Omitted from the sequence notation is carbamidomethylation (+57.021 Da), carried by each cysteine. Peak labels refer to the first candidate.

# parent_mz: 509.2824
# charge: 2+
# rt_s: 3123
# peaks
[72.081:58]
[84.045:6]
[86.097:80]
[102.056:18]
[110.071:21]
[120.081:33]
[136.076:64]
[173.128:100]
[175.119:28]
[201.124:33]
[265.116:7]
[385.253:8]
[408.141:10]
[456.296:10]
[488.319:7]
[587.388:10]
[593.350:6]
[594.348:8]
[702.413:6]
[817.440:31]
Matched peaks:
- y1+, 175.12
- y4+, 488.32
- y5+, 587.39
- y6+, 702.41
- y7+, 817.44
- b2+, 201.12
- a2+, 173.13
- Imm-V, 72.08
- Imm-L/I, 86.10
Peptide matches:
  SLDDVTVLR [firm]
Formula: C43H76N12O16 | Theoretical neutral mass: 1016.5502 Da | Mass error: +0.0 ppm | Intensity explained: 65% | Stretches of unproven order: S1-L2, T6-L8

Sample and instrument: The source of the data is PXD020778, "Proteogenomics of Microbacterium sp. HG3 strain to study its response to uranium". Organism of origin: Microbacterium sp. Recorded for this sample: strain: HG3. Enzyme: trypsin. Instrument: Q Exactive HF.